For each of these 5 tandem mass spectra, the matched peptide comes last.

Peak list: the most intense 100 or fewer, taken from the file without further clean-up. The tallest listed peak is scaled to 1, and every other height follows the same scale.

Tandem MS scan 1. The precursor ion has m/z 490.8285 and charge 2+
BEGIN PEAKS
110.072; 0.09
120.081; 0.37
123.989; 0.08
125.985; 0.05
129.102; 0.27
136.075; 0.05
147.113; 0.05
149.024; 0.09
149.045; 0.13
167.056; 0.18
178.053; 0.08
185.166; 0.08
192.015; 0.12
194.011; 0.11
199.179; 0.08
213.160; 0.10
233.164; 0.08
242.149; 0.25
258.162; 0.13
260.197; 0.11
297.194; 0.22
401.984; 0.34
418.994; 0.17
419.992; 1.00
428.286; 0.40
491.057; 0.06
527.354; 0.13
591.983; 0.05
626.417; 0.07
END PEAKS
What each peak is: y2 (260.197), y4 (428.286), y5 (527.354), y6 (626.417), b3 (242.149)
Shortlist:
  AGILVVPAKL	0.99

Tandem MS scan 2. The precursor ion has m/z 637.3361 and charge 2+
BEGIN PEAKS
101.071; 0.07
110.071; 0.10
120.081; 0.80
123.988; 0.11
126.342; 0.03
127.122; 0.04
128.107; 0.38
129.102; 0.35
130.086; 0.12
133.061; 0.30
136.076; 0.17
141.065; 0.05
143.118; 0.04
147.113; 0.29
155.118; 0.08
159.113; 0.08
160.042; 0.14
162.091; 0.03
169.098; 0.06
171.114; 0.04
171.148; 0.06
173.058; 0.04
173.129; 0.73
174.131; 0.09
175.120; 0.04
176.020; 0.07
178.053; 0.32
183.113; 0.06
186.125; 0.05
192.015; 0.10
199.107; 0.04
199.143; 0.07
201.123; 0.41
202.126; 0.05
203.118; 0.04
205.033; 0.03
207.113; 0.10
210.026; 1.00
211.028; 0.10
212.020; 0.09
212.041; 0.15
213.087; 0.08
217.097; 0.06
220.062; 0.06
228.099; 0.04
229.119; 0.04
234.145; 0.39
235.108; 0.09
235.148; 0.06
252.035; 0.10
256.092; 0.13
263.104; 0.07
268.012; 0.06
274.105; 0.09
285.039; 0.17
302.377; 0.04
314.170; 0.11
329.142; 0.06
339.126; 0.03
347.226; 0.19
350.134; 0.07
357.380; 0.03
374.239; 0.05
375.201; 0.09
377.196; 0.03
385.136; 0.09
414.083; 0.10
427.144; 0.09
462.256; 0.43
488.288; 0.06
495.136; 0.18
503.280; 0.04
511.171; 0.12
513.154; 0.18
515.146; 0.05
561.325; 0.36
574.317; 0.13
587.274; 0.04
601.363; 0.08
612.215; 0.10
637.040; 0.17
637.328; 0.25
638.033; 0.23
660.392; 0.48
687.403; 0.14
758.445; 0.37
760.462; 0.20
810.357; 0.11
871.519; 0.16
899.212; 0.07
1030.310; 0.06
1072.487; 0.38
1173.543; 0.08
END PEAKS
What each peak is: y1 (147.113), y3 (374.239), y4 (503.280), y5 (574.317), y6 (687.403), y7 (758.445), y8 (871.519), b2 (173.058), b3 (274.105), b6 (587.274), y1-H2O (129.102), y1-NH3 (130.086), b3-H2O (256.092), b4-H2O (385.136), immonium Q (101.071)
Shortlist:
  DGTELAIAEQVK	0.90

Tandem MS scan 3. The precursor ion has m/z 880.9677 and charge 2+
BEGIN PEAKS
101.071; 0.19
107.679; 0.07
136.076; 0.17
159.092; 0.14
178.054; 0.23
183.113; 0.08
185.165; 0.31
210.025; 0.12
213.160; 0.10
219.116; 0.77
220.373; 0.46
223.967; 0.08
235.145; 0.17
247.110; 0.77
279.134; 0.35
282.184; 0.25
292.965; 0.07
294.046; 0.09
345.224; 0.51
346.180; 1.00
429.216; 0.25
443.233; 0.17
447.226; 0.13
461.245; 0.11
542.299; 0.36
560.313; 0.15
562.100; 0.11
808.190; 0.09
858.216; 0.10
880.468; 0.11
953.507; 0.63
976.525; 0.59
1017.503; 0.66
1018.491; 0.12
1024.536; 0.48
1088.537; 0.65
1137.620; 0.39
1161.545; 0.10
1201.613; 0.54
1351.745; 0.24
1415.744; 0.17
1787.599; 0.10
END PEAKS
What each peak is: y3 (345.224), y9 (1017.503), y10 (1088.537), y11 (1201.613), y13 (1415.744), b2 (247.110), b3 (346.180), b4 (447.226), b5 (560.313), y4-NH3 (443.233), y9-CH4SO (953.507), y10-CH4SO (1024.536), y11-CH4SO (1137.620), b2-CH4SO (183.113), b4-H2O (429.216), b5-H2O (542.299), a2 (219.116)
Shortlist:
  M[+15.9949]VVTLIAPIAM[+15.9949]EDGLR	0.90

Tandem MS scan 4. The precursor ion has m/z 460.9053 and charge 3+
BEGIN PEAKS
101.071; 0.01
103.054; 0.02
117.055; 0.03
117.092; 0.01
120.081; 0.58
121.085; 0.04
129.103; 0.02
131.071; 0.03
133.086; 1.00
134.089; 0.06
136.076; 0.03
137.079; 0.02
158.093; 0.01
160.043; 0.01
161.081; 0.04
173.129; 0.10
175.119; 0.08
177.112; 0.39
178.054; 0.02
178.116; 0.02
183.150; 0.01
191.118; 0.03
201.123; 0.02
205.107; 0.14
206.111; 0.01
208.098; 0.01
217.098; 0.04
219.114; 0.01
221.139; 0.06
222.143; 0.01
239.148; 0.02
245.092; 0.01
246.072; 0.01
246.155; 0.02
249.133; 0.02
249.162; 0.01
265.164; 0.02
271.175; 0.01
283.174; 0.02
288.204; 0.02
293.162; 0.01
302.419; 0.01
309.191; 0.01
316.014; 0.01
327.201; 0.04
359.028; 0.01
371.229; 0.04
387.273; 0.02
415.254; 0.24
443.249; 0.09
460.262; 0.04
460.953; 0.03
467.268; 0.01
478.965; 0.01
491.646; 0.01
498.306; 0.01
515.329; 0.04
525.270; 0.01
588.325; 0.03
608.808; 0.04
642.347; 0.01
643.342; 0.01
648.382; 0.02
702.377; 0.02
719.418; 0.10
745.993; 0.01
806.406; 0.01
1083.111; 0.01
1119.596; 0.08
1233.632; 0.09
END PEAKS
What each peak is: y1 (175.119), y2 (288.204), y3 (387.273), y4 (515.329), y7²⁺ (467.268), y9 (1119.596), y10 (1233.632), y1-NH3 (158.093), y2-NH3 (271.175), y4-NH3 (498.306), y10-NH3²⁺ (608.808), b2-NH3 (245.092), immonium Q (101.071), immonium F (120.081), immonium F isotope (121.085)
Shortlist:
  FNADRFDQVIR	0.99

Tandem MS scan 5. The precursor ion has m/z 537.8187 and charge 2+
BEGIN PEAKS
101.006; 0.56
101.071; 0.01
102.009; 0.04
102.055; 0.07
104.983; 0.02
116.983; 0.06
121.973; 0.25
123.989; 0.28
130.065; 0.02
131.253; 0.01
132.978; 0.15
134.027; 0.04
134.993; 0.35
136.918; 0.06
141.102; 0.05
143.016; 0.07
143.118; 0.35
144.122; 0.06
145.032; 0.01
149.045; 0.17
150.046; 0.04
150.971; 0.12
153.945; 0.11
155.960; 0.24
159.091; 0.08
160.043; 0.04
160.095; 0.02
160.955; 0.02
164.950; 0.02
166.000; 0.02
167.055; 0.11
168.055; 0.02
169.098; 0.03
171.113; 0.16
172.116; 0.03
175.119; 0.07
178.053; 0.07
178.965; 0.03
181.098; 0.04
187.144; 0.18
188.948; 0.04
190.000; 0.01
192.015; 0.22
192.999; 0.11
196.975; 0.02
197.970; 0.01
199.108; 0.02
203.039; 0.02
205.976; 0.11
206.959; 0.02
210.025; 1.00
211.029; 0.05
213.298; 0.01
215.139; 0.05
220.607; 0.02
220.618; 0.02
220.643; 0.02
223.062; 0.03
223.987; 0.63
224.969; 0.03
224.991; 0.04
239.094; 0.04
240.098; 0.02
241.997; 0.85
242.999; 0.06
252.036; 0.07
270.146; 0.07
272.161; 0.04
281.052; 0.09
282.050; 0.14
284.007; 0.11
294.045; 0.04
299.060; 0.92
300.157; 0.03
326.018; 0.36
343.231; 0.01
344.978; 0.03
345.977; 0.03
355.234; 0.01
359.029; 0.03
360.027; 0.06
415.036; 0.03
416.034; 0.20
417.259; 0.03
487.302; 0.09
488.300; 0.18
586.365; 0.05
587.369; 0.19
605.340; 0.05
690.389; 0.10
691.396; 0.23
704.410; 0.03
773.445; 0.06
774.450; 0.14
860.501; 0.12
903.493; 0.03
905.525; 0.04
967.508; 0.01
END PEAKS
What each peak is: y1 (175.119), y5 (605.340), y6 (704.410), y8 (860.501), y9²⁺ (487.302), b2 (215.139), b3 (272.161), a2 (187.144)
Shortlist:
  TLGVVPFSVR	0.90

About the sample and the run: Digestion: trypsin. The spectra were recorded on Orbitrap Fusion. Charge deconvolution was applied to those fragments whose charge was readable.